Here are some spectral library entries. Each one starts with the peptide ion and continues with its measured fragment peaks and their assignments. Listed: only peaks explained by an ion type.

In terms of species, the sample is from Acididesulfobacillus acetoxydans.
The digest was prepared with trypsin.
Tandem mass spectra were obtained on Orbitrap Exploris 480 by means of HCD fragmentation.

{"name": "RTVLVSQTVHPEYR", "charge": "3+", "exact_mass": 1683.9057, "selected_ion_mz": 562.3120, "peakList": [[101.071,6,"imm. Q"],[110.072,57,"imm. H"],[136.077,12,"imm. Y"],[175.120,11,"y1"],[216.101,3,"int SQ"],[237.136,3,"int VH"],[282.644,4,"y4 2+"],[285.195,4,"b5 2+"],[319.705,3,"b6-H2O 2+"],[328.711,4,"b6 2+"],[338.184,23,"y2"],[351.174,23,"y5 2+"],[357.228,3,"b3"],[400.709,3,"y6 2+"],[434.259,11,"b8-H2O 2+"],[443.265,8,"b8 2+"],[451.236,3,"y7 2+"],[467.227,3,"y3"],[470.312,14,"b4"],[483.798,3,"b9-H2O 2+"],[541.387,3,"a5"],[556.309,13,"p-H2O 3+"],[556.640,23,"p-NH3 3+"],[558.781,3,"y9 2+"],[564.280,100,"y4"],[569.381,24,"b5"],[638.400,5,"b6-H2O"],[656.412,11,"b6"],[674.380,6,"b12 2+"],[701.341,52,"y5"],[784.472,14,"b7"],[800.408,12,"y6"],[857.522,5,"a8"],[867.510,12,"b8-H2O"],[885.522,19,"b8"],[901.454,14,"y7"],[956.597,17,"a9"],[967.562,4,"b9-NH3"],[984.589,36,"b9"],[1121.641,3,"b10"]]}
Reliability: very strong

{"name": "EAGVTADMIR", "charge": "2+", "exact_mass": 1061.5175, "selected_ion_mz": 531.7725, "peakList": [[102.055,39,"a1"],[173.093,33,"a2"],[175.120,20,"y1"],[183.077,15,"b2-H2O"],[201.087,25,"b2"],[258.108,13,"b3"],[419.245,13,"y3"],[534.271,16,"y4"],[605.312,35,"y5"],[706.358,100,"y6"],[862.451,33,"y8"]]}
Reliability: very strong